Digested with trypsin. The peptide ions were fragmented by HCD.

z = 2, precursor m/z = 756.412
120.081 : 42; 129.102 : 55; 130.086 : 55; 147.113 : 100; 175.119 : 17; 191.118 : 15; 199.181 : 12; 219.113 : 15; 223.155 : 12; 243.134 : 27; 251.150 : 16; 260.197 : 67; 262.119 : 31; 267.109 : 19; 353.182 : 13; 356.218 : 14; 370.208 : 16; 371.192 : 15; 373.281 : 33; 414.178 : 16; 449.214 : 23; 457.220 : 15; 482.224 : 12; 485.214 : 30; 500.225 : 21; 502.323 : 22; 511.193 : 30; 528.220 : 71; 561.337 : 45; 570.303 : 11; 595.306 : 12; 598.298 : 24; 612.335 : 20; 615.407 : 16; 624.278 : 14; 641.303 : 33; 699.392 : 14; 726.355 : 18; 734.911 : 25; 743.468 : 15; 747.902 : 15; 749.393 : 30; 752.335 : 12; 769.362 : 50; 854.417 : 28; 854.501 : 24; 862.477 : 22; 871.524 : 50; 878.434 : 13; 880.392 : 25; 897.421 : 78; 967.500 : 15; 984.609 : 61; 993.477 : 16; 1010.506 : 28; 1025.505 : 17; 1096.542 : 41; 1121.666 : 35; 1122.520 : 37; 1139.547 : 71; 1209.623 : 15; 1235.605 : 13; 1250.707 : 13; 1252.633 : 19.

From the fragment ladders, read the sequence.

Precursor neutral mass is 1510.809 Da (m/z 756.412, charge state 2+).

y series from the C-terminal end, starting value H2O + H+ (19.018):
y1 147.113: +128.095 = K
y2 260.197: +113.084 = L/I
y3 373.281: +113.084 = L/I
y4 502.323: +129.042 = E
y5 615.407: +113.084 = L/I
y6 743.468: +128.061 = Q
y7 871.524: +128.056 = Q
y8 984.609: +113.085 = L/I
y9 1121.666: +137.057 = H
y10 1250.707: +129.041 = E
Step from the last y ion to MH+: 261.11 = tentatively F + N, order unknown

b series, reading in from the N-terminus, initial value a proton (1.007):
b2 262.119: +261.112 = tentatively F + N, order unknown
b4 528.220: +266.101 = tentatively E + H, order unknown
b5 641.303: +113.083 = L/I
b6 769.362: +128.059 = Q
b7 897.421: +128.059 = Q
b8 1010.506: +113.085 = L/I
b9 1139.547: +129.041 = E
b10 1252.633: +113.086 = L/I
From the last b ion up to MH+ less water: 241.17 = tentatively K + L/I, order unknown

So far the sequence reads [261.112]EHLQQLELLK, with masses in place of the unread parts. I and L are not distinguished.

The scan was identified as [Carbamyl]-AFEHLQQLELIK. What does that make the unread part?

The gap of 261.112 is [Carbamyl]-AF, calculated 261.111.
Calculated mass 1510.814 Da; observed 1510.809 Da.

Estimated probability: 0.99
Marked peaks:
y(1)+ +K: 147.11
y(2)+ +I: 260.20
y(3)+ +L: 373.28
y(4)+ +E: 502.32
y(5)+ +L: 615.41
y(6)+ +Q: 743.47
y(7)+ +Q: 871.52
y(8)+ +L: 984.61
y(9)+ +H: 1121.67
y(9)++: 561.34
y(10)+ +E: 1250.71
y(11)++ +F: 699.39
b(2)+ +[Carbamyl]-AF: 262.12
b(4)+ +EH: 528.22
b(5)+ +L: 641.30
b(6)+ +Q: 769.36
b(7)+ +Q: 897.42
b(7)++: 449.21
b(8)+ +L: 1010.51
b(9)+ +E: 1139.55
b(10)+ +L: 1252.63
y(1)-H2O+: 129.10
y(1)-NH3+: 130.09
y(7)-NH3+: 854.50
b(6)-NH3+: 752.34
b(7)-NH3+: 880.39
b(8)-NH3+: 993.48
b(9)-NH3+: 1122.52
b(10)-NH3+: 1235.61
a(4)+: 500.23
precursor-NH3++: 747.90
int. HL-CO: 223.16
int. LE: 243.13
int. HL: 251.15
int. EH: 267.11
int. QLE-H2O: 353.18
int. LEL: 356.22
int. LQQ: 370.21
int. QLE: 371.19
int. FEH: 414.18
imm F: 120.08